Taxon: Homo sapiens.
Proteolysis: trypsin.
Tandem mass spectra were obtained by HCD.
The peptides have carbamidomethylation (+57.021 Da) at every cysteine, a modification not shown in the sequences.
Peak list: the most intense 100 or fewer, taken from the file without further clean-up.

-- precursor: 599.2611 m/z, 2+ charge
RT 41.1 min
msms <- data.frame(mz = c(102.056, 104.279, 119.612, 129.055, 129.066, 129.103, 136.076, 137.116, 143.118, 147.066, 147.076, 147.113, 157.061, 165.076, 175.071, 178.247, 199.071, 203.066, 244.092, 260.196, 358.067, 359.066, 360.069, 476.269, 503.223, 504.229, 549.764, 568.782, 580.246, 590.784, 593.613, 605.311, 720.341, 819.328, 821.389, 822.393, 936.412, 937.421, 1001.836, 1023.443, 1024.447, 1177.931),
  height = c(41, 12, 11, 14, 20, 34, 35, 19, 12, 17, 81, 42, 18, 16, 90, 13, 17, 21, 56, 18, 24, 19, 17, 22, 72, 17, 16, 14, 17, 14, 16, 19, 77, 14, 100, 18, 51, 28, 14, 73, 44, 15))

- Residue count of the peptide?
  The peptide has 11 residues.

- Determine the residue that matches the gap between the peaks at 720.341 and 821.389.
  The spacing comes out at 101.048. That corresponds to threonine (T), residue mass 101.048.

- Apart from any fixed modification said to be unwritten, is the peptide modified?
  Yes, it is modified: deamidation on N6.

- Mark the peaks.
  821.389 [y7], 175.071 [b2], 147.076 [a2], 720.341 [y6], 1023.443 [y9], 503.223 [y9-H2O 2+], 244.092 [b3-H2O], 936.412 [y8], 1024.447 [y9 13C], 147.113 [y1], 102.056 [imm(E)], 129.103 [y1-H2O], 937.421 [y8 13C], 476.269 [y4], 203.066 [internal SD], 605.311 [y5], 260.196 [y2], 822.393 [y7 13C], 157.061 [b2-H2O]

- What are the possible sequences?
    SSSDTN(deam)ESEIK, probability 0.99

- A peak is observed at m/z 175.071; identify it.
  The peak at m/z 175.071 belongs to b2, i.e. the first 2 residues (SS), charge 1+.

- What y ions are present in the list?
  y1, y2, y4, y5, y6, y7, y8 and y9.

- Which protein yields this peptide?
  Ribonucleoside-diphosphate reductase subunit M2 B (RRM2B, Q7LG56), residues 18 to 28.